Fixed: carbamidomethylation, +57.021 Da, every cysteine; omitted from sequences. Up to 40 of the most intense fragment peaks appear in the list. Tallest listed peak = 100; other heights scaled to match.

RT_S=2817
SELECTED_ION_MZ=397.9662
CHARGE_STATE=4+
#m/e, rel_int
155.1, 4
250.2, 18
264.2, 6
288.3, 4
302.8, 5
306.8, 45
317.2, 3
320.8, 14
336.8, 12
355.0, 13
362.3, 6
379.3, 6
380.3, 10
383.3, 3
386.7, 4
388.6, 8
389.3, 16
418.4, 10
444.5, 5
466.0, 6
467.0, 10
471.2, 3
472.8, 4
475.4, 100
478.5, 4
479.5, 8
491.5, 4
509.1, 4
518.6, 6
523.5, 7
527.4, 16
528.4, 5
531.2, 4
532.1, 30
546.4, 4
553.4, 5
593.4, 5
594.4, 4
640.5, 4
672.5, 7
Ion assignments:
- y1 +K[+8.0142], 155.1
- y6, 672.5
- y6++, 336.8
- y7++ +Y, 418.4
- y8++ +N, 475.4
- y9++ +I, 532.1
- y9+++, 355.0
- b4, 380.3
- b5 +F, 527.4
- b6 +I, 640.5
- b6++, 320.8
- b4-H2O, 362.3
- b5 13C, 528.4
Hits:
* GK[+8.0142]EGFINYPHSPVK[+8.0142] - 0.99
PTMs: a heavy SILAC label on K2 and a heavy SILAC label on K14 | Elemental formula: C61[13C]12H109N15[15N]4O20 | Theoretical neutral mass: 1587.8380 Da | Backbone bonds with an ion: 6 of 13 | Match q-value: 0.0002 | Source protein: Acetate kinase (ackA, A6QHP5) | Species: Staphylococcus aureus | Residues the ladder does not order: G1-G4, P9-V13

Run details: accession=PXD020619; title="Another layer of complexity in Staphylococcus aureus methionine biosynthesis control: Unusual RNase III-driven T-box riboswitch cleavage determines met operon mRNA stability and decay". The sample under study is from Staphylococcus aureus subsp. aureus str. Newman. enzyme=trypsin. Fragmented using CID. Fragment tolerance: 0.5 m/z.